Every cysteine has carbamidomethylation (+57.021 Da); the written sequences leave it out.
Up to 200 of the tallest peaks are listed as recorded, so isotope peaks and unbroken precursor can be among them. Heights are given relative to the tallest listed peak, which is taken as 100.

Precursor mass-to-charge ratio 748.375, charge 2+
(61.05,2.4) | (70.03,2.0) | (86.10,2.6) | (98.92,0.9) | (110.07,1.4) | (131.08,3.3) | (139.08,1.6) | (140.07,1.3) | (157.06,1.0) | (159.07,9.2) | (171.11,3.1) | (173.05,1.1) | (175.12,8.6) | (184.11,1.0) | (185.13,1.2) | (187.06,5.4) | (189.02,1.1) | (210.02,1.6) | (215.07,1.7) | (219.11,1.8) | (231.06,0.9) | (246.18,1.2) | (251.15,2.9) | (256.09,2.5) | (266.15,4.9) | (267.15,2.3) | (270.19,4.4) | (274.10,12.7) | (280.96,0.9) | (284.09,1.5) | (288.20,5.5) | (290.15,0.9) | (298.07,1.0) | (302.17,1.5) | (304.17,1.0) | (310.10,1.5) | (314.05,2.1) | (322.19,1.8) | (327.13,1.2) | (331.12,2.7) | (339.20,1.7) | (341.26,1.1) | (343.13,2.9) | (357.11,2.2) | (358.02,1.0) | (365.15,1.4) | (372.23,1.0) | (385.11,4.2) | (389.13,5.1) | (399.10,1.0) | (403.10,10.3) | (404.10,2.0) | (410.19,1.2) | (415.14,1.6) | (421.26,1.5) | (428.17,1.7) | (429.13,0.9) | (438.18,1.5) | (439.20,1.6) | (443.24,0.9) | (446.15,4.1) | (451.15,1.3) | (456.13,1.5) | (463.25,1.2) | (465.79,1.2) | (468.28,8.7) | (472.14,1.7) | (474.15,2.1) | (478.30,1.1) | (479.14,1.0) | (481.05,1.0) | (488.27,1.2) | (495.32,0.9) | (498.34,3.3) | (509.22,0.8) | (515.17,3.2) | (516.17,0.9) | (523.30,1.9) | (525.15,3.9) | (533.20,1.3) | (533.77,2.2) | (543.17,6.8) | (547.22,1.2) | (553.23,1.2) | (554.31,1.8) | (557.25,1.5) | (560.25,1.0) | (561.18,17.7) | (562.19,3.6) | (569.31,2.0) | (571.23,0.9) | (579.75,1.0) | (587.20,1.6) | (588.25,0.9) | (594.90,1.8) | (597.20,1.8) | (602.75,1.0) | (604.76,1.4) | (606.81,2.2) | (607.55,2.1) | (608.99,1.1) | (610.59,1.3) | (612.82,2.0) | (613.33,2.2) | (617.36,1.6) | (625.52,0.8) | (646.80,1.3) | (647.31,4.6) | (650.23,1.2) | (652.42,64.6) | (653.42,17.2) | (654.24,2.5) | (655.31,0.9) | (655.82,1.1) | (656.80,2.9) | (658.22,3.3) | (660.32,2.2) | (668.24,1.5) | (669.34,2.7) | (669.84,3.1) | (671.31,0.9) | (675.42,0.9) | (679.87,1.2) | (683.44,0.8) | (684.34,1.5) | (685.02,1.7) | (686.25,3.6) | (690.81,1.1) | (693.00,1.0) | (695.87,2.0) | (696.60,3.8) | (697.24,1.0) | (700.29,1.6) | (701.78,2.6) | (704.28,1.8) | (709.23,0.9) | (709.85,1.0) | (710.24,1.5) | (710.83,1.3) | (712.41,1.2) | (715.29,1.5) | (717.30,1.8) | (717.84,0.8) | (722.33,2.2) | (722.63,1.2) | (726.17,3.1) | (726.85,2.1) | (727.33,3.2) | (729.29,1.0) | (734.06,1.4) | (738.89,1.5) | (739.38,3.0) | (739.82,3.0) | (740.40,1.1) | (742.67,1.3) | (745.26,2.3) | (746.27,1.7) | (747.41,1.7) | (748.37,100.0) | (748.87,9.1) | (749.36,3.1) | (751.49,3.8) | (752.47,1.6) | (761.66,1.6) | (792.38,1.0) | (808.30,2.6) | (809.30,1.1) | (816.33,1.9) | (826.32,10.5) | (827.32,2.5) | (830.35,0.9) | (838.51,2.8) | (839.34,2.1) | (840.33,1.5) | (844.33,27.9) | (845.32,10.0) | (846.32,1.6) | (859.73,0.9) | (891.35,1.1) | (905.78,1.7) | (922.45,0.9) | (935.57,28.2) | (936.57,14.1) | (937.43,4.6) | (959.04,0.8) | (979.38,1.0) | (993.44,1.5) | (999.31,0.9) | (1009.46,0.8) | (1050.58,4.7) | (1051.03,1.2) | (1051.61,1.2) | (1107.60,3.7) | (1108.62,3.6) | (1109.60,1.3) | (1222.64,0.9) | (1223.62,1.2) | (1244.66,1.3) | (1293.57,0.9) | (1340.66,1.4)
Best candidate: SADDGDPSVPGPILR
Match probability: 99%
Also possible: none
Theoretical neutral mass: 1494.7314 Da | Intensity explained: 58% | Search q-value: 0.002 | Source protein: Membrane protein (aniA, I3R6M2) | Protein's organism: Haloferax mediterranei | Measured neutral mass: 1494.735 Da | Order taken from the database: S1-A2, P10-G11, P12-I13
Ions assigned: 175.12 y(1)+; 288.20 y(2)+; 498.34 y(4)+; 652.42 y(6)+; 751.49 y(7)+; 838.51 y(8)+; 935.57 y(9)+; 468.28 y(9)++; 1050.58 y(10)+; 1107.60 y(11)+; 554.31 y(11)++; 1222.64 y(12)+; 669.34 y(13)++; 159.07 b(2)+; 274.10 b(3)+; 389.13 b(4)+; 446.15 b(5)+; 561.18 b(6)+; 658.22 b(7)+; 745.26 b(8)+; 844.33 b(9)+; 270.19 y(2)-H2O+; 660.32 y(13)-H2O++; 256.09 b(3)-H2O+; 543.17 b(6)-H2O+; 826.32 b(9)-H2O+; 131.08 a(2)+; 816.33 a(9)+; 748.37 prec++; 173.05 internal DG; 231.06 internal DD; 478.30 internal PGPIL; 86.10 imm L/I; 653.42 y(6)+ M+1; 669.84 y(13)++ M+1; 746.27 b(8)+ M+1; 748.87 prec++ M+1; 936.57 y(9)+ M+1

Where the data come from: Sample organism: Haloferax mediterranei ATCC 33500. Recorded for this sample: strain: R-4 (ATCC 33500); material: membrane fraction (detergent micelles); genotype: wild type; treatment: anaerobic with 50 mM nitrate (denitrifying); time: 6 days anaerobic incubation; medium: 20% salt water with 0.5% yeast extract; extract: Triton X-100 solubilised membrane proteins; method: reversed-phase peptide LC, positive ESI QTOF, Auto MS/MS. The protease used was trypsin. Method used for fragmentation: CID.